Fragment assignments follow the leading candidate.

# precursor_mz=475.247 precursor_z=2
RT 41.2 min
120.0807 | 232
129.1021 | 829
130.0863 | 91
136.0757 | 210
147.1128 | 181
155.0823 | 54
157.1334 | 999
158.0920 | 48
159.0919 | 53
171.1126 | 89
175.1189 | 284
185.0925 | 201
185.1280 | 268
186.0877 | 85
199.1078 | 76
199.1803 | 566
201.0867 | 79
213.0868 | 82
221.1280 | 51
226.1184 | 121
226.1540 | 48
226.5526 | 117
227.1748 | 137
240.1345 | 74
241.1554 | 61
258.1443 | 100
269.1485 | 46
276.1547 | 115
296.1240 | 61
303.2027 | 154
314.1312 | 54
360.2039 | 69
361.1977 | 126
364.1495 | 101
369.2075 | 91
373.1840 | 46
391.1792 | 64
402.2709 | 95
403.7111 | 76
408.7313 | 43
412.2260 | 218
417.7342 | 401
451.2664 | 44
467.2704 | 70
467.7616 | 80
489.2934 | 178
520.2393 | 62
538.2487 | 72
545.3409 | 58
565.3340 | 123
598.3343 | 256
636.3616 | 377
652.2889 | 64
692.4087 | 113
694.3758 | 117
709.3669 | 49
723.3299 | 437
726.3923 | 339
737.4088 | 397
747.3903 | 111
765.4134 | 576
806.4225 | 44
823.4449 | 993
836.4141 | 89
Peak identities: 175.1189 (y1 +R) | 361.1977 (y2 +W) | 489.2934 (y3 +K) | 636.3616 (y4 +F) | 737.4088 (y5 +T) | 369.2075 (y5^2) | 417.7342 (y6^2 +P) | 213.0868 (b2 +DP) | 314.1312 (b3 +T) | 158.0920 (y1-NH3) | 360.2039 (y5-H2O^2) | 408.7313 (y6-H2O^2) | 296.1240 (b3-H2O) | 185.0925 (a2) | 120.0807 (Imm-F) | 159.0919 (Imm-W)
Ranked matches:
* DPTFKWR: 99%
Molecular formula: C45H64N12O11
Calculated mass: 948.4818 Da
Matched intensity: 23%
Protein match: Uncharacterized protein (Ferpe_1343, H9UD27)
Position in protein: 661-667
Measured neutral mass: 948.479 Da
Another precursor seems to contribute: LIANFDEK, 2+, precursor 475.25. Ions: 147.1128 (y1) | 227.1748 (b2) | 276.1547 (y2) | 391.1792 (y3) | 538.2487 (y4) | 652.2889 (y5) | 723.3299 (y6) | 836.4141 (y7)

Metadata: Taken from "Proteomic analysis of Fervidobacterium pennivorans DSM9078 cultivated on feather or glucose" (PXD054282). Organism of origin: Fervidobacterium pennivorans DSM 9078. Recorded for this sample: strain: DSM 9078; genome: CP003260. The peptides result from digestion with trypsin. What were the spectra measured on? Orbitrap Exploris 480.